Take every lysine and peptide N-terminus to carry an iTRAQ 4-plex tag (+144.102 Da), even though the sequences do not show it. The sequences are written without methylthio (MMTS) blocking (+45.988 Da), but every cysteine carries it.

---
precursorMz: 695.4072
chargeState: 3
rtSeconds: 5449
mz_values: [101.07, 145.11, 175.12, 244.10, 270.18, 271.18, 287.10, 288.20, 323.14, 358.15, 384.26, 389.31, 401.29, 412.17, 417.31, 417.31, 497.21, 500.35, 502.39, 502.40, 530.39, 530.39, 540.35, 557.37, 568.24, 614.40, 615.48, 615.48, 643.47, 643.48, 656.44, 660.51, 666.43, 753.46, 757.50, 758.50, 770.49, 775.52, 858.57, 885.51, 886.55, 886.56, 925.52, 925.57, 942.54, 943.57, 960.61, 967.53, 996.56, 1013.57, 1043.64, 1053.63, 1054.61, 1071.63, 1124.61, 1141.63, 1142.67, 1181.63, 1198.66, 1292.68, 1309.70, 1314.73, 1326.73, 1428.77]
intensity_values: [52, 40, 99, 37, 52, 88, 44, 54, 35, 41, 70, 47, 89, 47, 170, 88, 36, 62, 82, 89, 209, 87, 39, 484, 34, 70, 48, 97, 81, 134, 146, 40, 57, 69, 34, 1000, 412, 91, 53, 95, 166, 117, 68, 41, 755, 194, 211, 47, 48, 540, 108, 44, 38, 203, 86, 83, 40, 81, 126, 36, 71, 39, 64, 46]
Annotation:
758.50  b4
942.54  y9
1013.57  y10
557.37  y5
770.49  y7
1071.63  b7
943.57  b6
417.31  b1
656.44  y6
1198.66  y12
886.56  b5
1043.64  a7
175.12  y1
615.48  a3
885.51  y8
401.29  y3
271.18  y2-17
530.39  b2
1124.61  y11-17
1141.63  y11
502.39  a2
1181.63  y12-17
643.47  b3
1309.70  y13-17
384.26  y3-17
753.46  y7-17
925.52  y9-17
1326.73  y13
500.35  y4
288.20  y2
858.57  a5
101.07  Imm-Q
270.18  internal GVL
996.56  y10-17
389.31  a1
1428.77  b11
287.10  internal GDN
1053.63  b7-18
925.57  b6-18
1142.67  b8
145.11  tag ion
540.35  y5-17
1314.73  b10
1054.61  b7-17
First choice: KILDQGQAGDNVGVLLR
Est. probability: 99%
Lower-ranked matches: none found
Chemical formula: C85[13C]6H158N26[15N]2O27
Theoretical neutral mass: 2083.1993 Da
Mass error: +0.2 ppm
Observed mass: 2083.200 Da
Residues whose order the peaks leave open: none

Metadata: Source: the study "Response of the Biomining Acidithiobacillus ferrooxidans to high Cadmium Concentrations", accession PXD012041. The sample is from Acidithiobacillus ferrooxidans ATCC 53993. Enzyme used for proteolysis: trypsin. The instrument was TripleTOF 5600.